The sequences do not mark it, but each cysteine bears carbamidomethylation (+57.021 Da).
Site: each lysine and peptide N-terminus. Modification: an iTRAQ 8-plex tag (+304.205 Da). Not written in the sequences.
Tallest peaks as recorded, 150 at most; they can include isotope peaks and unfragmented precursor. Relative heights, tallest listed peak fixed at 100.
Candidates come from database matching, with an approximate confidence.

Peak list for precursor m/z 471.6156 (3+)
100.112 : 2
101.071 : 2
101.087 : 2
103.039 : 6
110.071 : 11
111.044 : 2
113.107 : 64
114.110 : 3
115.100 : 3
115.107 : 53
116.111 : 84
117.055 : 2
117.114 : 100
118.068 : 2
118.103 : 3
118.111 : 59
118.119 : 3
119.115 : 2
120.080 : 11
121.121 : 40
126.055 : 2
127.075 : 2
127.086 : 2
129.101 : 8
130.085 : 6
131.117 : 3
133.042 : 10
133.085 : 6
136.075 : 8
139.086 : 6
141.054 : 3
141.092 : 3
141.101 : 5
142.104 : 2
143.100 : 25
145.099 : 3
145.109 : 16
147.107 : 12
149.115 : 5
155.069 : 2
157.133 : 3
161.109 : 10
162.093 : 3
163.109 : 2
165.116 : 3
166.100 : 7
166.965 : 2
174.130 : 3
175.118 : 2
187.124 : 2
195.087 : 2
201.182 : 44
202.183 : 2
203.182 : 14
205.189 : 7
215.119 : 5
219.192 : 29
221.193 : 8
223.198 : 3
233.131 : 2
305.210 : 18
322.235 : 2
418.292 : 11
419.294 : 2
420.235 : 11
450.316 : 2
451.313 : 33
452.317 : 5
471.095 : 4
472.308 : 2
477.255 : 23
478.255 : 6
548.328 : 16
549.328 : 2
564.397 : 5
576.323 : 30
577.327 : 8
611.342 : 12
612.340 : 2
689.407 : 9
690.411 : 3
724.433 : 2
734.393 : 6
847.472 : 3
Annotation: 113.107 tag reporter, 114.110 tag reporter, 115.107 tag reporter, 116.111 tag reporter, 117.114 tag reporter, 118.103 tag reporter, 118.111 tag reporter, 118.119 tag reporter, 119.115 tag reporter, 121.121 tag reporter, 133.042 imm. C(cam), 305.210 tag ion, 420.235 b1, 451.313 y1, 452.317 y1 M+1, 477.255 b2, 478.255 b2 M+1, 548.328 a3, 549.328 a3 M+1, 576.323 b3, 577.327 b3 M+1, 611.342 y2, 612.340 y2 M+1, 689.407 b4, 690.411 b4 M+1
Sequence: DGVILCK
Conf.: 0.90
Competing matches: DGVLLCK 0.05
I/L variants: identical fragment masses.
Modified residues: only the fixed ones
Formula: C48[13C]14H109N15[15N]2O17S
Matched intensity: 63%
Protein's organism: Drosophila melanogaster
Residues the ladder does not order: none

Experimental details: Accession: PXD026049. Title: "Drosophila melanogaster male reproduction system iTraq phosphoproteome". In terms of species, the sample is from Drosophila melanogaster. The protease here was trypsin. The spectra come from Q Exactive HF, and fragmentation was by HCD.